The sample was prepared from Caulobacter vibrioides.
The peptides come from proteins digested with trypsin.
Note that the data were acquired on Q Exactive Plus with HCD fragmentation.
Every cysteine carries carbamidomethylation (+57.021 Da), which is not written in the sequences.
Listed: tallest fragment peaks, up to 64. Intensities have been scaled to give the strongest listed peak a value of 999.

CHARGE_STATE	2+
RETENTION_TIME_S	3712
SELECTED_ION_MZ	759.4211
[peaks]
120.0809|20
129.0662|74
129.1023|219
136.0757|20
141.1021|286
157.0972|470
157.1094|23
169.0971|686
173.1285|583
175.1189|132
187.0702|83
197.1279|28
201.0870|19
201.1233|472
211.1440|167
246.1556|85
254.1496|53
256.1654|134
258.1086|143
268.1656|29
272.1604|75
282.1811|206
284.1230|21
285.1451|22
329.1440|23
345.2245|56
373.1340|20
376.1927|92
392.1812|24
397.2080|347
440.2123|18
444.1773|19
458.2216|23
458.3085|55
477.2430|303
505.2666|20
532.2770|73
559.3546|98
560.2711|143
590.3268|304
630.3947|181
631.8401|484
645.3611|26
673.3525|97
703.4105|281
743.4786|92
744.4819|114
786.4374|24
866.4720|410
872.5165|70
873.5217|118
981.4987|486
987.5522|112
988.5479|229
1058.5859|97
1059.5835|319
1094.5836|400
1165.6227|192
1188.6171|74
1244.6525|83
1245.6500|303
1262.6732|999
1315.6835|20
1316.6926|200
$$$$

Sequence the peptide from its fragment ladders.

In neutral form, the 2+ precursor at m/z 759.4211 has a mass of 1516.828 Da.

The y ions, taken from the C-terminus, build up from water plus a proton (19.018):
y1 175.1189: +156.1011 = R
y3 376.1927: +201.0738 = a gap (could be N + S, in either order)
y4 477.2430: +101.0503 = T
y5 590.3268: +113.0838 = L/I
y6 703.4105: +113.0837 = L/I
y7 866.4720: +163.0615 = Y
y8 981.4987: +115.0267 = D
y9 1094.5836: +113.0849 = L/I
y10 1165.6227: +71.0391 = A
y11 1262.6732: +97.0505 = P
What remains between the final y ion and the whole peptide (MH+)? 255.16 = a gap (could be R + V, in either order)

b fragments, read from the N-terminus, starting with one proton (1.007):
b ion 157.0972: +156.0899 = a gap (could be R, or G + V, in either order)
b ion 256.1654: +99.0682 = V

Combined: <156.0899>VPALDYLLT<201.0738>R. These steps give only the mass of each gap. I and L are not distinguished.

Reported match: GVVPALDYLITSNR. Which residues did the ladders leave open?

GV weighs 156.090, for the gap of 156.0899.
SN weighs 201.075, for the gap of 201.0738.
Total: 1516.825 Da calculated, 1516.828 Da from the precursor.

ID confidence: 99%
Identified fragments:
mz,ion
175.1189,y(1)
376.1927,y(3)
477.2430,y(4)
590.3268,y(5)
703.4105,y(6)
866.4720,y(7)
981.4987,y(8)
1094.5836,y(9)
1165.6227,y(10)
1262.6732,y(11)
631.8401,y(11) 2+
157.0972,b(2)
256.1654,b(3)
157.1094,y(1)-H2O
1244.6525,y(11)-H2O
1245.6500,y(11)-NH3
129.1023,a(2)
141.1021,internal PA-CO
169.0971,internal PA
197.1279,internal VP
268.1656,internal VPA
282.1811,internal PAL
392.1812,internal LDY
397.2080,internal PALD
505.2666,internal LDYL
560.2711,internal PALDY
673.3525,internal PALDYL
136.0757,Imm-Y